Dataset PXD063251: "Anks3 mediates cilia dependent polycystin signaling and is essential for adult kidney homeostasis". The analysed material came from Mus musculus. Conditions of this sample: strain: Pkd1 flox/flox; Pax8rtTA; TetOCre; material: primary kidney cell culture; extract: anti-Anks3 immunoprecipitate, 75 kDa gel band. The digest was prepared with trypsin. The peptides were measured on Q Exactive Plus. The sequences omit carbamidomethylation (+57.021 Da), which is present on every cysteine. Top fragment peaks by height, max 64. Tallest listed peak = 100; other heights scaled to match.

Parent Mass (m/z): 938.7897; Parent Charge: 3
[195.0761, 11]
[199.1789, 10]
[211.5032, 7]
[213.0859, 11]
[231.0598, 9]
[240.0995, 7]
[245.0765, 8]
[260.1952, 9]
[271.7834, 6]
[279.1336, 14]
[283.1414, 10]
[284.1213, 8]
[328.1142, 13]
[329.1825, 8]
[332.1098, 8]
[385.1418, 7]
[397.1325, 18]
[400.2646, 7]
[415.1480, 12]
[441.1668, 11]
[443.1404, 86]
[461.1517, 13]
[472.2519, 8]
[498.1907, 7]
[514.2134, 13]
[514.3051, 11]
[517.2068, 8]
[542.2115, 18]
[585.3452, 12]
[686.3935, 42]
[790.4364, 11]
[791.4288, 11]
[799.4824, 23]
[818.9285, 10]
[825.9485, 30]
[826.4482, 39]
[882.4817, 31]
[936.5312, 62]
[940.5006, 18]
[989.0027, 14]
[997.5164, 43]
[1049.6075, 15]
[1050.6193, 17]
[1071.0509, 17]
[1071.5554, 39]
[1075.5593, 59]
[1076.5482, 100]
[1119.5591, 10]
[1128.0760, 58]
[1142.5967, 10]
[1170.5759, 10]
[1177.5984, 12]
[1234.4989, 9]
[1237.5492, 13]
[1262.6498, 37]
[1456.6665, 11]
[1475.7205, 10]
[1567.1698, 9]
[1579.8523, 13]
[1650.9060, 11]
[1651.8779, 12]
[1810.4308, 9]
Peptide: ETDDVNFDDIASSENLLHLTANRPK (near certain)
Theoretical neutral mass: 2813.3468 Da
Mass error: +0.2 ppm
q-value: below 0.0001
From protein: CD2-associated protein (Cd2ap, Q9JLQ0)
Position in protein: 471-495
Organism: Mus musculus
Measured neutral mass: 2813.347 Da
Order not fixed by the main ion series: E1-D4, S12-L16, R23-K25
Peak identities:
m/z 213.0859: b_2-H2O
m/z 231.0598: internal DD
m/z 328.1142: b_3-H2O
m/z 332.1098: internal TDD
m/z 400.2646: y_3
m/z 443.1404: b_4-H2O
m/z 461.1517: b_4
m/z 514.3051: y_4
m/z 542.2115: b_5-H2O
m/z 585.3452: y_5
m/z 686.3935: y_6
m/z 790.4364: y_14 2+
m/z 799.4824: y_7
m/z 825.9485: y_15 2+
m/z 826.4482: y_15 2+ isotope
m/z 882.4817: y_16 2+
m/z 936.5312: y_8
m/z 989.0027: y_18-NH3 2+
m/z 997.5164: y_18 2+
m/z 1049.6075: y_9
m/z 1050.6193: y_9 isotope
m/z 1071.0509: y_19 2+
m/z 1071.5554: y_19 2+ isotope
m/z 1119.5591: y_20-NH3 2+
m/z 1128.0760: y_20 2+
m/z 1177.5984: y_21 2+
m/z 1579.8523: y_14
m/z 1650.9060: y_15